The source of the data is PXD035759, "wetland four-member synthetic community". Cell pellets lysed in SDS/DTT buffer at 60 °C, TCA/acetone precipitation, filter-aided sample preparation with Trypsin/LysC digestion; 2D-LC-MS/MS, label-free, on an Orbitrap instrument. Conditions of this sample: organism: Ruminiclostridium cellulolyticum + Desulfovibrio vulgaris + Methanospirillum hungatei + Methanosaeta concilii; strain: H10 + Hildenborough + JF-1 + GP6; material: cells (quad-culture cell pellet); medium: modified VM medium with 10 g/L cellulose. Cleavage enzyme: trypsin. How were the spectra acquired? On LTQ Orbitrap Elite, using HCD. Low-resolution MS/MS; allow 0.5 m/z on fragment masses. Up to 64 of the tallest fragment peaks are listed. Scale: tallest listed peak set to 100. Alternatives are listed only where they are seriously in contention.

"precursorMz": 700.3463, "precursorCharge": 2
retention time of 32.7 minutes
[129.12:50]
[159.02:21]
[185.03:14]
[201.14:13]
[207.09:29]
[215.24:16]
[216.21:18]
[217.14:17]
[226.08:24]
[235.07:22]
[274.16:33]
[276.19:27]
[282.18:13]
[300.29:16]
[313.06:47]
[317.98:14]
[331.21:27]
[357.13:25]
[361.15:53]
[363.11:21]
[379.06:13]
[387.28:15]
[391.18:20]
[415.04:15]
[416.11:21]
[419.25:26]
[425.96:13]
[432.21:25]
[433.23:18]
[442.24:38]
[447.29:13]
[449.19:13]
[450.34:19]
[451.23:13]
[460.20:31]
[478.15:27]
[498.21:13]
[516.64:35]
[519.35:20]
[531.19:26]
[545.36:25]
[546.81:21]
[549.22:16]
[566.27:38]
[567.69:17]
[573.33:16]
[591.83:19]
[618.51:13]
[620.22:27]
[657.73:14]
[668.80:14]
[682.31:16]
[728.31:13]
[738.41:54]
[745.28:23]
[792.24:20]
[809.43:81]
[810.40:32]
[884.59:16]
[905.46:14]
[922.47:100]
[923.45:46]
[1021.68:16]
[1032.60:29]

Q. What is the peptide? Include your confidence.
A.
1) FSGSVIAGDFKTNG - 0.99

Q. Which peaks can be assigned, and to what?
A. 419.25: y4 | 566.27: y5 +F | 738.41: y7 +GD | 809.43: y8 +A | 922.47: y9 +I | 1021.68: y10 +V | 235.07: b2 +FS | 379.06: b4 +GS | 478.15: b5 +V | 905.46: y9-NH3 | 274.16: b3-H2O | 361.15: b4-H2O | 460.20: b5-H2O | 573.33: b6-H2O | 207.09: a2 | 450.34: a5 | 810.40: y8 iso1 | 923.45: y9 iso1

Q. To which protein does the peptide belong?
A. Peptidase S74 domain-containing protein (Ccel_1519, B8I245, Ruminiclostridium cellulolyticum), residues 233 to 246.